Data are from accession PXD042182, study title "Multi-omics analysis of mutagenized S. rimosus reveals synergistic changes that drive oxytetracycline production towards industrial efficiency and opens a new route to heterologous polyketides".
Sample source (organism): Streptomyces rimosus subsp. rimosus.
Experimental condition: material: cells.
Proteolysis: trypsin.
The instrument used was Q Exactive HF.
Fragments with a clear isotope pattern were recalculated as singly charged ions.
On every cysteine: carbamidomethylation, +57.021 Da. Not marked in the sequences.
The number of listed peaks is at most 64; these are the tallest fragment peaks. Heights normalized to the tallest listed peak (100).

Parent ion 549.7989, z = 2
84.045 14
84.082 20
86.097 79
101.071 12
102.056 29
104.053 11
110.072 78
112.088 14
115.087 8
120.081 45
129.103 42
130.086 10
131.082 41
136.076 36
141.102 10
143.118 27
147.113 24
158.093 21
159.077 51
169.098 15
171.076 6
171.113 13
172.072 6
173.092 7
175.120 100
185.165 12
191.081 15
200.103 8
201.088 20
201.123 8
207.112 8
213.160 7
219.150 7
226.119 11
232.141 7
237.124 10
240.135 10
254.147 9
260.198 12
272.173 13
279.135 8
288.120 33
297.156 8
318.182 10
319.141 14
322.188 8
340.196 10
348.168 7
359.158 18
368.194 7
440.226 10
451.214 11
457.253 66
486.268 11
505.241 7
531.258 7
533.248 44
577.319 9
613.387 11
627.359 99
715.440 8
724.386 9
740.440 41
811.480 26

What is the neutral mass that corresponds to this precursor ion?
1097.583 Da, from (m/z − 1.00728) × 2.

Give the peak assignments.
ion	m/z
imm(E-H2O)	84.045
imm(L/I)	86.097
imm(Q)	101.071
imm(E)	102.056
imm(R-NH3)	112.088
a2	131.082
internal-LG-CO	143.118
y1-NH3	158.093
b2	159.077
internal-LG	171.113
internal-AE-CO	173.092
y1	175.120
internal-AE	201.088
internal-PQ	226.119
y2	232.141
b3	288.120
b4	359.158
y4-NH3	440.226
y4	457.253
y6	627.359
y7	740.440
y8	811.480

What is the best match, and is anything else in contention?
SAEALGLPQGR (secure, 99%)

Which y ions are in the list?
y1, y2, y4, y6, y7 and y8.

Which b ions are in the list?
b2, b3 and b4.

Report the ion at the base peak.
The peak at m/z 175.120 is assigned to y1, which represents the last residue (R), charge 1+.

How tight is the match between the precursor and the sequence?
The theoretical m/z is 549.7987, which gives an error of +0.3 ppm.